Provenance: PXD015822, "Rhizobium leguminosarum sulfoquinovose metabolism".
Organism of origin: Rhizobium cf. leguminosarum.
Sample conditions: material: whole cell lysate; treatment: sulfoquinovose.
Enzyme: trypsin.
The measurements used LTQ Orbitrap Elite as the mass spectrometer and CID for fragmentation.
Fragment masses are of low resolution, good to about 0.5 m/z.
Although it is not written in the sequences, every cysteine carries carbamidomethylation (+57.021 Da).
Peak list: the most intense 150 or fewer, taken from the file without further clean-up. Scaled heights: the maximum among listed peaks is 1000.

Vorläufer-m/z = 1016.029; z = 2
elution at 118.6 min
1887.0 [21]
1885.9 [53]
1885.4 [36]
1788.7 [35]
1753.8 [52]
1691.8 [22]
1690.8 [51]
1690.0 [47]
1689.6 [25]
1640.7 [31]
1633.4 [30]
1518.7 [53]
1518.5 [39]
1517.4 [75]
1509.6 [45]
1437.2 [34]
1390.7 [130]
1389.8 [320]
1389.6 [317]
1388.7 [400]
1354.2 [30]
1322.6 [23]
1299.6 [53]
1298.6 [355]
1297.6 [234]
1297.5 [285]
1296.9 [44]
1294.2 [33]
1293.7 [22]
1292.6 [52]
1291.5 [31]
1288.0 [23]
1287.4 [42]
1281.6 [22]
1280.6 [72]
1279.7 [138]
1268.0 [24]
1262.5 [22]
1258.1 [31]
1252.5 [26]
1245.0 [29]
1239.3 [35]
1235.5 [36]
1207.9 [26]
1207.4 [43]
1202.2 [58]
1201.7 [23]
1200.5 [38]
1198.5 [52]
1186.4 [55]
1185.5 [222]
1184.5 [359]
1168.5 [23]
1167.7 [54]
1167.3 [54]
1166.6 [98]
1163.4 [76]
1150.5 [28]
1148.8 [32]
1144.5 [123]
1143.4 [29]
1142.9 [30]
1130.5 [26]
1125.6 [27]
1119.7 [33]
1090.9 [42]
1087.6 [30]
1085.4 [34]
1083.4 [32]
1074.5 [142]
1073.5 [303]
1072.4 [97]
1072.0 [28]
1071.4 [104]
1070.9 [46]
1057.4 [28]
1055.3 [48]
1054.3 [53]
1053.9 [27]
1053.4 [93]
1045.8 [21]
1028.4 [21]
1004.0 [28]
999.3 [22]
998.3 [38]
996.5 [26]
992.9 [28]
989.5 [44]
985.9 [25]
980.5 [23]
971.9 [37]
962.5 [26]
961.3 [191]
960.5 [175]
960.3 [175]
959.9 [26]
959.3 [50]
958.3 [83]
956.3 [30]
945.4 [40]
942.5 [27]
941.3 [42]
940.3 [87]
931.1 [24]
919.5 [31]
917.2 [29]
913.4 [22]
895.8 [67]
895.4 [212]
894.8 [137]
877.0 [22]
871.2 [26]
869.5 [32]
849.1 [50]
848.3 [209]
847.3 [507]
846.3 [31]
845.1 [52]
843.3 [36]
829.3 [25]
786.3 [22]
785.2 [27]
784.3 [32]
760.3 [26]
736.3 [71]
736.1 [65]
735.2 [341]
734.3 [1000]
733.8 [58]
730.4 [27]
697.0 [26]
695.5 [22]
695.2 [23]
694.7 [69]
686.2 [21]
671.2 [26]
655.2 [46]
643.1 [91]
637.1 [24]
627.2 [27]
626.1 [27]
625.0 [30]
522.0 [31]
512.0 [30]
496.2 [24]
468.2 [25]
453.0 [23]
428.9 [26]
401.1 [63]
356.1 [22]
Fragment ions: 734.3 (y6) | 847.3 (y7) | 960.5 (y8) | 1073.5 (y9) | 1144.5 (y10) | 1388.7 (y12) | 895.4 (y16++) | 643.1 (b6) | 958.3 (b9) | 1071.4 (b10) | 1184.5 (b11) | 1297.5 (b12) | 1640.7 (b15) | 1753.8 (b16) | 829.3 (y7-H2O) | 496.2 (b5-H2O) | 940.3 (b9-H2O) | 1053.4 (b10-H2O) | 1166.6 (b11-H2O) | 1279.7 (b12-H2O) | 735.2 (y6 isotope) | 848.3 (y7 isotope) | 941.3 (b9-H2O isotope) | 959.3 (b9 isotope) | 1074.5 (y9 isotope) | 1185.5 (b11 isotope) | 1280.6 (b12-H2O isotope) | 1389.6 (y12 isotope)
Hits:
  EIVGDEPFALLLPDMIMK	0.99
Share of listed intensity explained: 50%; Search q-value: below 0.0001; Neutral mass: 2030.043 Da